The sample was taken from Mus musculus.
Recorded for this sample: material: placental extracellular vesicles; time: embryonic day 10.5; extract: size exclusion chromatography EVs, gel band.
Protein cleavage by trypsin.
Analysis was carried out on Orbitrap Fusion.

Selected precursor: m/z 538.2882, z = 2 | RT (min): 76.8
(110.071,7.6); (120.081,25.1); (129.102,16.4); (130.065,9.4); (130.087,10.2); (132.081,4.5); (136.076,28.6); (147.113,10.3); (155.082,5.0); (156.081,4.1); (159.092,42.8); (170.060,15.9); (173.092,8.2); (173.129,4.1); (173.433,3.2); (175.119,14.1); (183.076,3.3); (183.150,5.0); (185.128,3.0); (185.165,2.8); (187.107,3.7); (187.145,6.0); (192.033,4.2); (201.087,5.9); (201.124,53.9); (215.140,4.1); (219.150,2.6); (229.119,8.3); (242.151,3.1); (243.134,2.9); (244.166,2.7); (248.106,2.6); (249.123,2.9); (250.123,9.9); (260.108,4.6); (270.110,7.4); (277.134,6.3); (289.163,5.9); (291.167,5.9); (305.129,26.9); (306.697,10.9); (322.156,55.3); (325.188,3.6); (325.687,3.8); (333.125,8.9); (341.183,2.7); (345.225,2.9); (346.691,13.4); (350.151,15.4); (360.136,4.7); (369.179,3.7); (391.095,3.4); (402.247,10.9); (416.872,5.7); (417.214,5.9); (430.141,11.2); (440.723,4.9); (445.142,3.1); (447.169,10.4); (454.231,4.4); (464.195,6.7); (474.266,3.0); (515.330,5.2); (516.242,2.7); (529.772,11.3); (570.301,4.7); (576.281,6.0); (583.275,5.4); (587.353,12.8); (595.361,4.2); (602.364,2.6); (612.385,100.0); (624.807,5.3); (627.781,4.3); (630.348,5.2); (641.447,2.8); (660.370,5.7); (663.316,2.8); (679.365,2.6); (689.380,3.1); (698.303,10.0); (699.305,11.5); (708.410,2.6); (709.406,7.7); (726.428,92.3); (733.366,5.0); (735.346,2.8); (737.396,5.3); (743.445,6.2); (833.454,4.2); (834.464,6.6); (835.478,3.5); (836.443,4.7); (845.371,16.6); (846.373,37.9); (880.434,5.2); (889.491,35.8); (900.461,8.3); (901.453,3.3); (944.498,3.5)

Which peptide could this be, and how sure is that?
WYNPILNR
Match confidence: very strong

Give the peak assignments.
y1	175.119
y2	289.163
y3	402.247
y4	515.330
y5	612.385
y5^2	306.697
y6	726.428
y7	889.491
b2	350.151
b3	464.195
b7	901.453
y5-NH3	595.361
y6-NH3	709.406
b3-NH3	447.169
a2	322.156
p-NH3^2	529.772
int. NPI	325.188
immonium Y	136.076
immonium W	159.092

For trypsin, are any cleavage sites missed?
No missed sites.